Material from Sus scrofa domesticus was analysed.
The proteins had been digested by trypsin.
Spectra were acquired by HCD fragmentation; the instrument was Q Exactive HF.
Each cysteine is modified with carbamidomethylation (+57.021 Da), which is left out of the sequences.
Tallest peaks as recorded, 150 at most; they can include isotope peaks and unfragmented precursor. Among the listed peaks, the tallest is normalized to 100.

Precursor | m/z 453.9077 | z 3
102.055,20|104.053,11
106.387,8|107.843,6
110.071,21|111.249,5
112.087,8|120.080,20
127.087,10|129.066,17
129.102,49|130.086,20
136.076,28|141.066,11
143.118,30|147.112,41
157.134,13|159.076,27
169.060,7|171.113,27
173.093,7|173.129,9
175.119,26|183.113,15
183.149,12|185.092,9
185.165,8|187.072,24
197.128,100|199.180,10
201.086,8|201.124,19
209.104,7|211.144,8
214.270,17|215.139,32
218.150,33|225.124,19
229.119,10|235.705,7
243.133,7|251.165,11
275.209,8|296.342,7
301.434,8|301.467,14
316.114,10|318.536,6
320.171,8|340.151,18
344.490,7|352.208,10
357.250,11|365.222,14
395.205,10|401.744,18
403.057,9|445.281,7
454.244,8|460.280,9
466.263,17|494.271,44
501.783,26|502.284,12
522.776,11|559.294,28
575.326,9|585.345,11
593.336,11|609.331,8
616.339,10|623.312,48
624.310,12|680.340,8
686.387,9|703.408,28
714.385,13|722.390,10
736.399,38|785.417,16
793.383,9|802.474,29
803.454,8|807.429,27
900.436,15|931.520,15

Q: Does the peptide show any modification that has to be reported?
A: Modifications to report: none.

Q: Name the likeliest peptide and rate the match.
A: ELDAEVSRLEAK
Confidence: firm, 99%

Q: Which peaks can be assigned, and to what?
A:
* 147.11 = y1
* 218.15 = y2
* 460.28 = y4
* 703.41 = y6
* 352.21 = y6++
* 802.47 = y7
* 401.74 = y7++
* 931.52 = y8
* 466.26 = y8++
* 501.78 = y9++
* 559.29 = y10++
* 243.13 = b2
* 900.44 = b8
* 129.10 = y1-H2O
* 130.09 = y1-NH3
* 201.12 = y2-NH3
* 686.39 = y6-NH3
* 225.12 = b2-H2O
* 340.15 = b3-H2O
* 102.06 = a1
* 215.14 = a2
* 316.11 = internal-DAE
* 112.09 = R-NH3 immonium
* 502.28 = y9++ iso1

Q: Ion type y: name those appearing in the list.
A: y1, y2, y4, y6, y7, y8, y9 and y10.